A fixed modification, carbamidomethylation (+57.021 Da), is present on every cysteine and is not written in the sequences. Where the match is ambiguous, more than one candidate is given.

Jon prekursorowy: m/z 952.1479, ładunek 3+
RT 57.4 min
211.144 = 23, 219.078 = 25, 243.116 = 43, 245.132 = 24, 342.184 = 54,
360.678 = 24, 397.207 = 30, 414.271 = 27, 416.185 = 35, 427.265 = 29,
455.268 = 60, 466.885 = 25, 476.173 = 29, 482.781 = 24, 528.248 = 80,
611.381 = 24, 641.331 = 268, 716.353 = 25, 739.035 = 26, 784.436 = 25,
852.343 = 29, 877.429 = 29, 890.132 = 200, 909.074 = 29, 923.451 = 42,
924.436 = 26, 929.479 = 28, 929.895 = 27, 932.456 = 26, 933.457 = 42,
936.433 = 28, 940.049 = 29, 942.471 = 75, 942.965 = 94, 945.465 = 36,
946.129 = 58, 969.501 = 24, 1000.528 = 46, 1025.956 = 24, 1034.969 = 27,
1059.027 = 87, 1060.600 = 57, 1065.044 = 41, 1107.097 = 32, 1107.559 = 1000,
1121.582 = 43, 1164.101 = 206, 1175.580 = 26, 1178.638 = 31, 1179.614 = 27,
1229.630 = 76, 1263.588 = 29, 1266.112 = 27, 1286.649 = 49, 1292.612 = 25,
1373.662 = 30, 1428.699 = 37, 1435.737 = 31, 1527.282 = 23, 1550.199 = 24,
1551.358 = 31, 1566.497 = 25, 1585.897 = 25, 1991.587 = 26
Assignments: y19^2+ (1107.559), b6 (641.331), y20^2+ (1164.101), y23^3+ (890.132), y18^2+ (1059.027), b5 (528.248), y21^2+ (1229.630), int PLML (455.268), int PLM (342.184), b4 (397.207), int LM (245.132), int PL (211.144)
Likeliest peptide: GEPLMLPPPVELGYRVTAEDLDWEK
Chance of being right: 60%
Lower-ranked matches: another sequence or form [40%]
Neutral mass: 2853.422 Da

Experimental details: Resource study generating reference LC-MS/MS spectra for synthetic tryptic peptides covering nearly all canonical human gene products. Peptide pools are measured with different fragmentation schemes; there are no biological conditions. Conditions of this sample: run type: standard. Fragmentation type: HCD. The sample consists of synthetic peptides.